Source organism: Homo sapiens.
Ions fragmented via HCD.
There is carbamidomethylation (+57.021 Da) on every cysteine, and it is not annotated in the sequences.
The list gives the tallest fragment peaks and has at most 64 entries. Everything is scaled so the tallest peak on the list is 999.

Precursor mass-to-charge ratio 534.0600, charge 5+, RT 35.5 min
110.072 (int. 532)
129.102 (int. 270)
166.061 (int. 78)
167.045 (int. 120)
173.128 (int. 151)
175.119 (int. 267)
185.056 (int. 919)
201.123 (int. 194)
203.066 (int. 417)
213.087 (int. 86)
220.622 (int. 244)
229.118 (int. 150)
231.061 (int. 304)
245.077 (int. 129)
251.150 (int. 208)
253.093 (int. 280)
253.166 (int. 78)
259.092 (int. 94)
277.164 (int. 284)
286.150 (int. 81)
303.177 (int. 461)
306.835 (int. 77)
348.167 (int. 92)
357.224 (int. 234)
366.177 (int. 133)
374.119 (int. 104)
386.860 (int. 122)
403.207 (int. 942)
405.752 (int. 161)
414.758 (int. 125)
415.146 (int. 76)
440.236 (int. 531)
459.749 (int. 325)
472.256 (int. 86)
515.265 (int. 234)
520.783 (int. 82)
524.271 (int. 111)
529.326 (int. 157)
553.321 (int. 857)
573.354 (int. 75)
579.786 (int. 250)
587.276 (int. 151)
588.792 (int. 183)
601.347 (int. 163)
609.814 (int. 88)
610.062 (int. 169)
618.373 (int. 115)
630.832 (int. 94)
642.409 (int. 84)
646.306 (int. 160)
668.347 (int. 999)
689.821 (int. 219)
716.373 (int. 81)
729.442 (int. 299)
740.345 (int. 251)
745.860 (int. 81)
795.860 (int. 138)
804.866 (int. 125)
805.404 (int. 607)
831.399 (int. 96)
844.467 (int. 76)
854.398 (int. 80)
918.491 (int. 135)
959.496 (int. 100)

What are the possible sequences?
DDSIRPFKVETSDEEIHDLHQR [0.99]

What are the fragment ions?
y5 668.347
y6²⁺ 403.207
y4 553.321
y6 805.404
H immonium 110.072
y3 440.236
y2 303.177
a2 203.066
y7²⁺ 459.749
b2 231.061
y4²⁺ 277.164
internal HD 253.093
y1 175.119
y12²⁺ 740.345
y9-H2O²⁺ 579.786
y3²⁺ 220.622
internal SIR 357.224
y8-H2O²⁺ 515.265
y11²⁺ 689.821
internal IH 251.150
internal SI 201.123
y9²⁺ 588.792
y10²⁺ 646.306
internal RPFK 529.326
b5 587.276
internal SI-CO 173.128
internal VE 229.118
y13-H2O²⁺ 795.860
y7 918.491
internal IHD 366.177
internal DE 245.077
y13²⁺ 804.866
y8²⁺ 524.271
internal DEE 374.119
b8 959.496
b7 831.399
internal EE 259.092
b9-H2O²⁺ 520.783
b13²⁺ 745.860
y2-NH3 286.150
y14²⁺ 854.398
y7³⁺ 306.835

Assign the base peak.
The annotation at m/z 668.347 is y5, which stands for the last 5 residues (DLHQR), charge 1+.

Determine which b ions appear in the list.
b2, b5, b7, b8 and b13.

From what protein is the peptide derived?
Epoxide hydrolase 1 (EPHX1, P07099), residues 45 to 66.